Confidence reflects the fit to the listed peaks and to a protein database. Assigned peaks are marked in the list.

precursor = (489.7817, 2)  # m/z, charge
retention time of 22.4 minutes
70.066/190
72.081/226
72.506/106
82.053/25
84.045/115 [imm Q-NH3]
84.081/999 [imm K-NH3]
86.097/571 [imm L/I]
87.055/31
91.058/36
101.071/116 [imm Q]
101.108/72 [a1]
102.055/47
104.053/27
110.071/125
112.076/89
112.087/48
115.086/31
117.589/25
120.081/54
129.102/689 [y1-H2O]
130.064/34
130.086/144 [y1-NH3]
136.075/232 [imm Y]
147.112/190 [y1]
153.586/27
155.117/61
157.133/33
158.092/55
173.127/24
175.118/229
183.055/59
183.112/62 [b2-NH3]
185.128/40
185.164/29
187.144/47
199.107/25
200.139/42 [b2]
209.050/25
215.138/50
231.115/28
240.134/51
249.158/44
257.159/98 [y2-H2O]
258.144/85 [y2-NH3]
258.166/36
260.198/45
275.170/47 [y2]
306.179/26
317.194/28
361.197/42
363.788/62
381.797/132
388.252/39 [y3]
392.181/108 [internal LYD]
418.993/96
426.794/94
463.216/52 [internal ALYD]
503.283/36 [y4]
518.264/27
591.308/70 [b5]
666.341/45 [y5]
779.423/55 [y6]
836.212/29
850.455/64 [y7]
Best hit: KALYDIQK [near certain, 99%]
Modifications: none | Formula: C45H75N11O13 | Calculated mass: 977.5546 Da | Matched intensity: 61% | Cleavages seen: 7 of 7 | Species: Nitrospira moscoviensis | Order taken from the database: none

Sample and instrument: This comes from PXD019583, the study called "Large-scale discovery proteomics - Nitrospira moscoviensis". The sample was sourced from Nitrospira moscoviensis. Sample conditions: run type: fraction series; strain: M-1; genome: NZ_CP011801.1; material: cells; medium: NOB mineral salts medium with nitrite; setting: membrane bioreactor, steady state; extract: soluble protein fraction, high pH reversed-phase fractionated; fraction: high pH fraction 3. The protease used was trypsin. Which instrument? Q Exactive.